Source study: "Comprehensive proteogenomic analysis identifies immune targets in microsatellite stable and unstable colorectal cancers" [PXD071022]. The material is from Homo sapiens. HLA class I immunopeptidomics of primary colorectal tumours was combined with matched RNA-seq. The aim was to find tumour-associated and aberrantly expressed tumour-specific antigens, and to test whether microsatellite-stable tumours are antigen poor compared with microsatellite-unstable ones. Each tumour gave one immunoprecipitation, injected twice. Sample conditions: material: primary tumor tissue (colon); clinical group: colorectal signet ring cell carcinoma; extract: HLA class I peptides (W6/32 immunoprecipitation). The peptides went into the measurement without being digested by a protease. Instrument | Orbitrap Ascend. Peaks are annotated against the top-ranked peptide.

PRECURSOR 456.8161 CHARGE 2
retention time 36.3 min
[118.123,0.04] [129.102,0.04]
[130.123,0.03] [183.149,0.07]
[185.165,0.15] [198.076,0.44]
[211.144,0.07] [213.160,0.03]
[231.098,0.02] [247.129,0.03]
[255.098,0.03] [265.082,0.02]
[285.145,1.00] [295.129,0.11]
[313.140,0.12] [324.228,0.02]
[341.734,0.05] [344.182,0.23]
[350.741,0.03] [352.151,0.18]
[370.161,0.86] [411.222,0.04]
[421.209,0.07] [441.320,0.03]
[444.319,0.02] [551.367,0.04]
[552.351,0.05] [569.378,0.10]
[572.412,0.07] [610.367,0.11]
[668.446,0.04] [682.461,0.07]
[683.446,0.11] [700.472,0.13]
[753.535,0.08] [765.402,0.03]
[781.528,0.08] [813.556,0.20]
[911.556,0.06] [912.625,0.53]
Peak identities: 444.319 = y4 | 572.412 = y5 | 700.472 = y6 | 350.741 = y6++ | 813.556 = y7 | 213.160 = b2 | 668.446 = b6 | 781.528 = b7 | 683.446 = y6-NH3 | 185.165 = a2 | 753.535 = a7 | 912.625 = p
Peptide: VLQKKAIL, probability 0.99
PTMs: none | Chemical formula: C43H81N11O10 | Monoisotopic mass: 911.6168 Da | Precursor mass error: +0.9 ppm | Explained intensity: 27% | Bonds covered: 6 of 7 | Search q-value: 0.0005 | From protein: Serine/threonine-protein kinase Sgk1 (SGK1, O00141) | Residues: 128-135